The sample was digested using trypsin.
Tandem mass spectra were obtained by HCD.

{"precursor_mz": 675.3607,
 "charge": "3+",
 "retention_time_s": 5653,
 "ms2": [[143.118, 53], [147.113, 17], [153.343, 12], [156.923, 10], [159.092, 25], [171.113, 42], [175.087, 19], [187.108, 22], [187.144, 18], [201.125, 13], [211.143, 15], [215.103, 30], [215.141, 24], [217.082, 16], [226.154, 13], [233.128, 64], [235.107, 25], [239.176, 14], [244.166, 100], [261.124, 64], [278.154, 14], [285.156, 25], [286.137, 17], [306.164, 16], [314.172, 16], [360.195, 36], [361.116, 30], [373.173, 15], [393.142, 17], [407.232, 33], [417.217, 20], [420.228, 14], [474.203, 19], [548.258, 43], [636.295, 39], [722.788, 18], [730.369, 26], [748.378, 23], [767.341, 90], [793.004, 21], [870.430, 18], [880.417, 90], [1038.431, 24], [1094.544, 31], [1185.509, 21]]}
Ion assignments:
m/z 143.118: a2
m/z 147.113: y1
m/z 171.113: b2
m/z 226.154: y2-H2O
m/z 244.166: y2
m/z 360.195: internal PYV
m/z 361.116: internal MND
m/z 393.142: internal NDY
m/z 407.232: y3
m/z 417.217: internal PYVG
m/z 474.203: internal IMND
m/z 548.258: internal PYVGM
m/z 636.295: y5
m/z 767.341: y6
m/z 880.417: y7
m/z 1094.544: y9
What it could be:
#1 GLLPYVGMVTIIMNDYPK (confidence 90%)
Theoretical neutral mass: 2023.0522 Da
Error: +4.0 ppm
Bond coverage: 8 of 17
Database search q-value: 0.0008
Residues the ladder does not order: G1-L2, L3-V9, T10-I11, N14-D15